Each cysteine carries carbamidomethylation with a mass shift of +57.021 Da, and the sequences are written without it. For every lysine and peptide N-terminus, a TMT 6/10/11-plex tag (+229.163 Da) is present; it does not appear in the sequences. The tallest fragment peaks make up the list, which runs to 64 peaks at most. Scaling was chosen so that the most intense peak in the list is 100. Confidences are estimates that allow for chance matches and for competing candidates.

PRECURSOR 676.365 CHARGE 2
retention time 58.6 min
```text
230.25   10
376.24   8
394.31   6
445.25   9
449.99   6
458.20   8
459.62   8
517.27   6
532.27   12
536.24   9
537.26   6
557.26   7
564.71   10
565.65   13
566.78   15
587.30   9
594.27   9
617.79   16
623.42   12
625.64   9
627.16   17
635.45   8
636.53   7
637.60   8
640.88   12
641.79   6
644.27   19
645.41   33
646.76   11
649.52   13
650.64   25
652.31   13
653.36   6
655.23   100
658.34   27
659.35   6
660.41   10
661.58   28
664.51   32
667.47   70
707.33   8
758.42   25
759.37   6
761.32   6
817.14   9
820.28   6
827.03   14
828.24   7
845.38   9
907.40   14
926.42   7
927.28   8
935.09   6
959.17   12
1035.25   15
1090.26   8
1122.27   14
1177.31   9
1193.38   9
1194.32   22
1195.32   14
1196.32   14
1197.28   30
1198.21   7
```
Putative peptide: SGASLLSNMSR (firm)
Elemental formula: C52[13C]4H99N16[15N]O19S | Share of listed intensity explained: 23% | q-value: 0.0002 | Source protein: Plakophilin-1 (PKP1, Q13835) | Residues: 614-624 | Order not shown by the fragments: S1-A3, N8-R11
Assigned peaks: 667.47 is p-H2O^2, 645.41 is b5, 758.42 is b6, 907.40 is y8, 532.27 is b4, 445.25 is b3, 845.38 is b7, 594.27 is y5, 707.33 is y6, 376.24 is y3-NH3, 759.37 is b6 M+1, 820.28 is y7

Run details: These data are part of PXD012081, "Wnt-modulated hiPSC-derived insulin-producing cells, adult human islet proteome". Organism: Homo sapiens. The sample: run type: fraction series; material: hiPSC-derived pancreatic endocrine cells and adult pancreatic islets (mixed in TMT pool); extract: basic pH reversed-phase peptide fraction. Digestion of the proteins employed trypsin. Acquisition details: instrument Orbitrap Fusion, fragmentation CID. Fragment m/z values are accurate only to about 0.5.